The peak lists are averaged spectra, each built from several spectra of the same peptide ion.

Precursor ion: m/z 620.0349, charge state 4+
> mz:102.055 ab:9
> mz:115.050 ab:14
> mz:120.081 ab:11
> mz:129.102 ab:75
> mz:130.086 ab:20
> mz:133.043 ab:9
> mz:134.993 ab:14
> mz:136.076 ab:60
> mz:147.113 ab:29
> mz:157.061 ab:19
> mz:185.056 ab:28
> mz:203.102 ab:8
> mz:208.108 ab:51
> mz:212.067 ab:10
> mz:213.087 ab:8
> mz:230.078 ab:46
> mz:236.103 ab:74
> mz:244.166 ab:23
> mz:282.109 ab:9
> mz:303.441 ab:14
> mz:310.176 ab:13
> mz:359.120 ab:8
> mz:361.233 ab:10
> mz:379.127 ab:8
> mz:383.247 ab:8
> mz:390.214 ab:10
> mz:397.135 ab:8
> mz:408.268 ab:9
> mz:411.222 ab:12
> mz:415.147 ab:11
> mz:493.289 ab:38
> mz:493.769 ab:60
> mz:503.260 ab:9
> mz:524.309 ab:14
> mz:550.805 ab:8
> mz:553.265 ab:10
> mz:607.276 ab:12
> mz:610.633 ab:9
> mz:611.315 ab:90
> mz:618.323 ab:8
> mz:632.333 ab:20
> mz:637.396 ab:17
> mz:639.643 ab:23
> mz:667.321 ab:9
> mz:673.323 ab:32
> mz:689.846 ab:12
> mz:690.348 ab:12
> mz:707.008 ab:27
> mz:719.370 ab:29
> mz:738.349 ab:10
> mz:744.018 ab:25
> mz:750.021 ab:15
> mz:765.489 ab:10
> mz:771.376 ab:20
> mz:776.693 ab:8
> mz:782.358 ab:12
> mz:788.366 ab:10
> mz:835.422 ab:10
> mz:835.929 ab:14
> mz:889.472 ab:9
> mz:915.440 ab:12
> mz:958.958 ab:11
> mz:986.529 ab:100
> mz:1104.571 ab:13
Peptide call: NN[+0.9840]ETTSC[+57.0215]KYDYDGYKILTYK (prob. 50%); alternatively N[+0.9840]NETTSC[+57.0215]KYDYDGYKILTYK (prob. 50%)
Positional isomers that this scan does not fully resolve.
From protein: Metal-binding protein ZinT (zinT, P76344) | Position in protein: 120-139 | Taxon: Escherichia coli
Peak annotations (best match):
* 147.113 = y1
* 310.176 = y2
* 411.222 = y3
* 524.309 = y4
* 637.396 = y5
* 765.489 = y6
* 383.247 = y6 2+
* 493.289 = y8 2+
* 550.805 = y9 2+
* 632.333 = y10 2+
* 689.846 = y11 2+
* 771.376 = y12 2+
* 835.422 = y13 2+
* 915.440 = y14 2+
* 610.633 = y14 3+
* 958.958 = y15 2+
* 639.643 = y15 3+
* 673.323 = y16 3+
* 707.008 = y17 3+
* 750.021 = y18 3+
* 788.366 = y19 3+
* 230.078 = b2
* 359.120 = b3
* 129.102 = y1-H2O
* 130.086 = y1-NH3
* 212.067 = b2-H2O
* 102.055 = immonium E
* 133.043 = immonium C(cam)
* 136.076 = immonium Y
* 690.348 = y11 2+ M+1
* 835.929 = y13 2+ M+1

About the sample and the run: The sample was obtained from Escherichia coli. Which fragmentation method? HCD.